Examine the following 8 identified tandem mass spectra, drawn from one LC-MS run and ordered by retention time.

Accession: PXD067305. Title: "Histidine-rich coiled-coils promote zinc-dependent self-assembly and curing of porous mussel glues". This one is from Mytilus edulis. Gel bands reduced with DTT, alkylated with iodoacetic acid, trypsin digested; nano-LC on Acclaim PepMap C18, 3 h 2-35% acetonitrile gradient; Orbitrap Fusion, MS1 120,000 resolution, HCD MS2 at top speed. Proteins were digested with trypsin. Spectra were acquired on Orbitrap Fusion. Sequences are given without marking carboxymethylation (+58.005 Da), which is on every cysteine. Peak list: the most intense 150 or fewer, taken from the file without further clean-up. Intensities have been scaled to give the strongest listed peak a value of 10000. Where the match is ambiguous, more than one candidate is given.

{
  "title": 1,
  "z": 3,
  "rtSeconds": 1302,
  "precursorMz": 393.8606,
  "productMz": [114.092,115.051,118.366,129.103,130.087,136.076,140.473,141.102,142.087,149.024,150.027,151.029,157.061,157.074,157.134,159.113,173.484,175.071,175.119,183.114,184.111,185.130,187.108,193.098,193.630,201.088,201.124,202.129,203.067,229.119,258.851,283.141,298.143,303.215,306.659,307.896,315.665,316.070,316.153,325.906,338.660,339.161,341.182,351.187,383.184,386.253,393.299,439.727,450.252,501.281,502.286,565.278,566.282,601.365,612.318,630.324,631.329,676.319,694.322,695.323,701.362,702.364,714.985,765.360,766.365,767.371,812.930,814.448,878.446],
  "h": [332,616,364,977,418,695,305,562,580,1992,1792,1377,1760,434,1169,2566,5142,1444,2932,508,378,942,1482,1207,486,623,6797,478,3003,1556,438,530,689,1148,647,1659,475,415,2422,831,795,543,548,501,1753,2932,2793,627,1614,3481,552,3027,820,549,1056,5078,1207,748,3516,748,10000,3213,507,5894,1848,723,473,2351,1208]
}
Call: VSDLAEDM(+15.99)KR [0.99]
PTMs: oxidation on M8; Organism: Mytilus edulis; Observed mass: 1178.560 Da; Residues whose order the peaks leave open: V1-S2
Marked peaks:
159.113 → a2
175.119 → y1
187.108 → b2
283.141 → y4^2
298.143 → SDL-H2O internal
303.215 → y2
316.153 → SDL internal
338.660 → y5-H2O^2
339.161 → y5-H2O^2 M+1
351.187 → y6-CH4SO^2
383.184 → y6^2
386.253 → y3-CH4SO
439.727 → y7^2
450.252 → y3
501.281 → y4-CH4SO
502.286 → y4-CH4SO M+1
565.278 → y4
566.282 → y4 M+1
630.324 → y5-CH4SO
631.329 → y5-CH4SO M+1
676.319 → y5-H2O
694.322 → y5
695.323 → y5 M+1
701.362 → y6-CH4SO
702.364 → y6-CH4SO M+1
765.360 → y6
766.365 → y6 M+1
767.371 → y6 M+2
814.448 → y7-CH4SO
878.446 → y7

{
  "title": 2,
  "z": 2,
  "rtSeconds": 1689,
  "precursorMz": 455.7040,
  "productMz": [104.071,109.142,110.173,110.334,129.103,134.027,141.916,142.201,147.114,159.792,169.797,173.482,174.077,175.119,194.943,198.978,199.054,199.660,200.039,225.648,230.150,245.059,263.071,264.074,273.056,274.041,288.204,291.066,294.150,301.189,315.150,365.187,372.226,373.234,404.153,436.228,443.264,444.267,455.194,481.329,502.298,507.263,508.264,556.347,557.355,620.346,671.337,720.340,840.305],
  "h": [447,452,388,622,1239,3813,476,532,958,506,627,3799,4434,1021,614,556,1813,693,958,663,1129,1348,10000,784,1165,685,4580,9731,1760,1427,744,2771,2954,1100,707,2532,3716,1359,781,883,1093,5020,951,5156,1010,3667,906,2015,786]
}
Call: CELAAAM(+15.99)K [0.99]
PTMs: oxidation on M7; Organism: Gallus gallus; Observed mass: 909.393 Da; Residues whose order the peaks leave open: C1-E2
Marked peaks:
129.103 → y1-H2O
134.027 → a1
147.114 → y1
230.150 → y2-CH4SO
263.071 → a2
264.074 → a2 M+1
273.056 → b2-H2O
291.066 → b2
294.150 → y2
301.189 → y3-CH4SO
365.187 → y3
372.226 → y4-CH4SO
404.153 → b3
436.228 → y4
443.264 → y5-CH4SO
444.267 → y5-CH4SO M+1
507.263 → y5
508.264 → y5 M+1
556.347 → y6-CH4SO
557.355 → y6-CH4SO M+1
620.346 → y6

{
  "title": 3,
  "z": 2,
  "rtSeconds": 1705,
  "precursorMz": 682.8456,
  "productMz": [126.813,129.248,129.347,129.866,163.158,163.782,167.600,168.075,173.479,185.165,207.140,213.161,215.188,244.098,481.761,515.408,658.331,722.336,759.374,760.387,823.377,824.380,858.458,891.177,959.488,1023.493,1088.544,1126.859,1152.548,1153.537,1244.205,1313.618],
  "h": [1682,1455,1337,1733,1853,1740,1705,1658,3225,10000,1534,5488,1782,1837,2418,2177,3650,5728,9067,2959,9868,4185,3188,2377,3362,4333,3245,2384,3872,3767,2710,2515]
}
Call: VIETVTSGM(+15.99)QQR [0.90]
PTMs: oxidation on M9; Observed mass: 1363.677 Da; Residues whose order the peaks leave open: V1-I2, T4-V5, S7-R12
Marked peaks:
185.165 → a2
213.161 → b2
658.331 → y6-CH4SO
722.336 → y6
759.374 → y7-CH4SO
823.377 → y7
824.380 → y7 M+1
959.488 → y9-CH4SO
1023.493 → y9
1088.544 → y10-CH4SO

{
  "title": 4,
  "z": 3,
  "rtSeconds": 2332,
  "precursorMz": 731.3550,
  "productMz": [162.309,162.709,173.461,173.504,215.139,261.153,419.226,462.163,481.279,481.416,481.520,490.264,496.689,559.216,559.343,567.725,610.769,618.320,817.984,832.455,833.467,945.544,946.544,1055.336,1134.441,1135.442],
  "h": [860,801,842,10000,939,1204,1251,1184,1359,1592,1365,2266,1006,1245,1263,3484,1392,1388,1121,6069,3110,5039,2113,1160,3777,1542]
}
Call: ADQM(+15.99)DKEGENIITLQAGTNK [0.90]
PTMs: oxidation on M4; Organism: Mytilus edulis; Observed mass: 2191.043 Da; Residues whose order the peaks leave open: A1-M4, D5-N10, T13-L14, G17-T18, N19-K20
Marked peaks:
215.139 → IT internal
261.153 → y2
419.226 → y4
462.163 → b4
490.264 → y5
559.216 → b10-NH3^2
567.725 → b10^2
618.320 → y6
832.455 → y8
945.544 → y9
946.544 → y9 M+1
1134.441 → b10
1135.442 → b10 M+1

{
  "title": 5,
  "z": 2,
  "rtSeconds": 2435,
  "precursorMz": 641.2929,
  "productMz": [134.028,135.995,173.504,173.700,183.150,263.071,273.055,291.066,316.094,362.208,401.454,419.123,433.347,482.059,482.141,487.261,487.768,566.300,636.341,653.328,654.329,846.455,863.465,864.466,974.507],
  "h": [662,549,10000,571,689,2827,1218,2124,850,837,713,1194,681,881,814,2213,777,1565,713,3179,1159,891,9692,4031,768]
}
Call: CEQPISGFGGTK [0.90]
PTMs: only the fixed ones; Organism: Mytilus edulis; Observed mass: 1280.571 Da; Residues whose order the peaks leave open: C1-E2, P4-I5, G7-F8, G9-K12
Marked peaks:
134.028 → a1
263.071 → a2
273.055 → b2-H2O
291.066 → b2
362.208 → y4
419.123 → b3
487.261 → y10-H2O^2
566.300 → y6
653.328 → y7
654.329 → y7 M+1
863.465 → y9
864.466 → y9 M+1
974.507 → y10-NH3

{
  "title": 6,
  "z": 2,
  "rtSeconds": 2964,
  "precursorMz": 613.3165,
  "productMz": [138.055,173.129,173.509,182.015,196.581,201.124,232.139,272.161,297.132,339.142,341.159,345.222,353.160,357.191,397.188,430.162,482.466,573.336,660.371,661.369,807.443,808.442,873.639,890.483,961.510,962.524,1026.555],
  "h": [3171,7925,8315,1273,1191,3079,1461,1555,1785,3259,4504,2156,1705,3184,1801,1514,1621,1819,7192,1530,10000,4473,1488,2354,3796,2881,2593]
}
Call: SIAM(+15.99)FSEVIGR [0.99]
PTMs: oxidation on M4; Observed mass: 1224.618 Da; Residues whose order the peaks leave open: S1-I2, E7-V8, G10-R11
Marked peaks:
173.129 → a2
201.124 → b2
232.139 → y2
272.161 → b3
345.222 → y3
573.336 → y5
660.371 → y6
661.369 → y6 M+1
807.443 → y7
808.442 → y7 M+1
961.510 → y9-CH4SO

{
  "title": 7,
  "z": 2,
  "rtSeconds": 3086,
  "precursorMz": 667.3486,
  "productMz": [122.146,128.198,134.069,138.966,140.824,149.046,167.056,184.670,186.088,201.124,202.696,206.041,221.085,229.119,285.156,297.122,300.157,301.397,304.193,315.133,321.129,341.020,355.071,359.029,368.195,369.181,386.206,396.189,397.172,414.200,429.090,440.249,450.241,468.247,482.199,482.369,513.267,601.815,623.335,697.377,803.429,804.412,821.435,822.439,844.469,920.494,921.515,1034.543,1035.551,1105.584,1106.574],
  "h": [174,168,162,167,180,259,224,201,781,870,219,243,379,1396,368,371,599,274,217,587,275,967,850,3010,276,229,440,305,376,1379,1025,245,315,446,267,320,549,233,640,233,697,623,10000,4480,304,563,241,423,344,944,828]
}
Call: VEANVPTPFFGR [0.90]
PTMs: none; Organism: Mytilus edulis; Observed mass: 1332.683 Da; Residues whose order the peaks leave open: V1-E2, P6-T7, P8-R12
Marked peaks:
186.088 → AN internal
201.124 → a2
229.119 → b2
285.156 → ANV internal
297.122 → EAN-H2O internal
300.157 → b3
315.133 → EAN internal
386.206 → a4
396.189 → b4-H2O
397.172 → b4-NH3
414.200 → b4
513.267 → b5
623.335 → y5
803.429 → y7-H2O
804.412 → y7-NH3
821.435 → y7
822.439 → y7 M+1
920.494 → y8
1034.543 → y9
1035.551 → y9 M+1
1105.584 → y10

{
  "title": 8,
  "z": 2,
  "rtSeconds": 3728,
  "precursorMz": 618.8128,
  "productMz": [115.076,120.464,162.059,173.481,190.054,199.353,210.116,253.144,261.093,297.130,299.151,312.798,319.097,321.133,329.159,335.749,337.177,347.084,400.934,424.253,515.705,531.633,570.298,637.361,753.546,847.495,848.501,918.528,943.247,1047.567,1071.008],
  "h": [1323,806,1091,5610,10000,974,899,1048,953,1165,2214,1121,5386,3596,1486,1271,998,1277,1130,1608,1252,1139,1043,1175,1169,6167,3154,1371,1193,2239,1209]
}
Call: (+42.01)-M(+15.99)EAPIETFIK [0.90]
PTMs: acetylation on the N-terminus and oxidation on M1; Organism: Mytilus edulis; Observed mass: 1235.611 Da; Residues whose order the peaks leave open: P4-I5, E6-K10
Marked peaks:
162.059 → a1
190.054 → b1
319.097 → b2
424.253 → y7^2
637.361 → y5
847.495 → y7
848.501 → y7 M+1
918.528 → y8
1047.567 → y9